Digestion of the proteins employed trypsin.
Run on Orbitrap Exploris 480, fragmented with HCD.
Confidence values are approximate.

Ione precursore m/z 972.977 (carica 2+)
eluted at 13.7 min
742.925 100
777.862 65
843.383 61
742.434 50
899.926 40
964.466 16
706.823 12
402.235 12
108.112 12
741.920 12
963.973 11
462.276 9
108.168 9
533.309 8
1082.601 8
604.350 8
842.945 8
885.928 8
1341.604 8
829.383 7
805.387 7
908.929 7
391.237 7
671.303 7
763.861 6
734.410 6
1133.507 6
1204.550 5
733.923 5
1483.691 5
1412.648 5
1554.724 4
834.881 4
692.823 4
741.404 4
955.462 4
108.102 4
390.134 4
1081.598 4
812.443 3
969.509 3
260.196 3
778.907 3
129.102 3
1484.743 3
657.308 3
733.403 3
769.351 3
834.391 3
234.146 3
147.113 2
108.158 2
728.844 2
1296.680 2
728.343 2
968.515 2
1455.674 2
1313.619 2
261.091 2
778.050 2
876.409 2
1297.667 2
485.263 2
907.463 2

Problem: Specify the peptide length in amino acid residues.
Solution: 17 residues.

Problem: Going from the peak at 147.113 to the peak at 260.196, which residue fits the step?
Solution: The residue mass of leucine or isoleucine (L/I) is 113.084, which matches the gap of 113.083.

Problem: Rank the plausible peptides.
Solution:
1. MEEMKARQEAHAAAMIK (99%)

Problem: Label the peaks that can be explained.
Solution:
147.113,y1
260.196,y2
391.237,y3
462.276,y4
533.309,y5
604.350,y6
741.404,y7
812.443,y8
1296.680,y12
842.945,y15(2+)
907.463,y16(2+)
261.091,b2
390.134,b3
876.409,b7
1133.507,b9
1204.550,b10
1341.604,b11
671.303,b11(2+)
1412.648,b12
706.823,b12(2+)
1483.691,b13
1554.724,b14
777.862,b14(2+)
843.383,b15(2+)
899.926,b16(2+)
129.102,y1-H2O
769.351,b14-NH3(2+)
834.391,b15-H2O(2+)
834.881,b15-NH3(2+)
1313.619,a11
963.973,precursor-H2O(2+)
964.466,precursor-NH3(2+)

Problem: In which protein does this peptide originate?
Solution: EF-hand domain-containing protein (CXT95_04280, A0AAX0WLT7), residues 192 to 208.

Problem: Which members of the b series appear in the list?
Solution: b2, b3, b7, b9, b10, b11, b12, b13, b14, b15 and b16.

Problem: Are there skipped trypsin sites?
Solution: 2, located after K5 and R7.

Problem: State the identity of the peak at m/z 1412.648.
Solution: What appears at m/z 1412.648 is b12, namely the first 12 residues (MEEMKARQEAHA), charge 1+.